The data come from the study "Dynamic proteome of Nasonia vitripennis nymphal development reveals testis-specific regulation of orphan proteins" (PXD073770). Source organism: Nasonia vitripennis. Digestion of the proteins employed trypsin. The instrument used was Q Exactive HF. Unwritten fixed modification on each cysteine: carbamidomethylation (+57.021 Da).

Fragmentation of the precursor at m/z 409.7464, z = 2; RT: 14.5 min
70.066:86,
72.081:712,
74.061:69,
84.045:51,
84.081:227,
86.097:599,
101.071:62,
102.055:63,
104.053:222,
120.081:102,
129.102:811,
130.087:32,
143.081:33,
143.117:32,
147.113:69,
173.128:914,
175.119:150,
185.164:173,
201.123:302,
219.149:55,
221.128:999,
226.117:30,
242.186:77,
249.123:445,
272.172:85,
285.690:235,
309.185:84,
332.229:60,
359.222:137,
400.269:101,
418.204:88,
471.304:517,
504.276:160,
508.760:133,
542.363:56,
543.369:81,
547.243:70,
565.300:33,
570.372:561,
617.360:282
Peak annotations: 70.066 imm(P), 72.081 imm(V), 74.061 a1, 84.081 imm(K-NH3), 120.081 imm(F), 175.119 y1, 221.128 a2, 249.123 b2, 272.172 y2, 285.690 y5²⁺, 359.222 y6²⁺, 400.269 y3, 471.304 y4, 570.372 y5
Shortlist:
- TFVAKPR, 0.99
PTMs: none; Molecular formula: C38H63N11O9; Intensity explained: 49%; Residues whose order the peaks leave open: none